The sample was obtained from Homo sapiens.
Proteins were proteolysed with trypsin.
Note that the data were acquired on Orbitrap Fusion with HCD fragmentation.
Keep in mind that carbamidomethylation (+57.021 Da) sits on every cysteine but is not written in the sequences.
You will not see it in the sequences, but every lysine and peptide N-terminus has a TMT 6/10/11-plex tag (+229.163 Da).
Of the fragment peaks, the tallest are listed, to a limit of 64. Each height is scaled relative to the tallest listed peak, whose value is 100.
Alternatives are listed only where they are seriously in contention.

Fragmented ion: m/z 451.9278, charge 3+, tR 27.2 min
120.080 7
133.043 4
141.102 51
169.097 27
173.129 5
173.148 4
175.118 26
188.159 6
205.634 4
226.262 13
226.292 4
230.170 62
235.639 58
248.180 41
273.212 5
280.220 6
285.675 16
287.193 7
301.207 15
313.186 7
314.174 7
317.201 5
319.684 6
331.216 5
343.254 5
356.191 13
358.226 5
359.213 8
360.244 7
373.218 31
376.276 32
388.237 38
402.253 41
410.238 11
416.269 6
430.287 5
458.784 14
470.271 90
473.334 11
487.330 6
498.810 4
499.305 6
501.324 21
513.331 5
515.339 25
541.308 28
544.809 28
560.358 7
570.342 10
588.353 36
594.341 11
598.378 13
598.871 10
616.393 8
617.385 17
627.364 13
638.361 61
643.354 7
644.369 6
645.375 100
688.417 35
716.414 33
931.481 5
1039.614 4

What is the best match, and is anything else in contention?
GTLSGAPAPPTR
Posterior probability: 0.99

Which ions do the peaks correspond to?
[(141.102, "int(AP-CO)"), (169.097, "int(AP)"), (175.118, "y1"), (230.170, "intact tag"), (235.639, "y4^2"), (287.193, "b1"), (319.684, "y6^2"), (356.191, "y3-NH3"), (360.244, "a2"), (373.218, "y3"), (388.237, "b2"), (470.271, "y4"), (501.324, "b3"), (541.308, "y5"), (560.358, "a4"), (570.342, "b4-H2O"), (588.353, "b4"), (627.364, "b5-H2O"), (638.361, "y6"), (645.375, "b5"), (688.417, "a6"), (716.414, "b6")]

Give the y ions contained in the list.
y1, y3, y4, y5 and y6.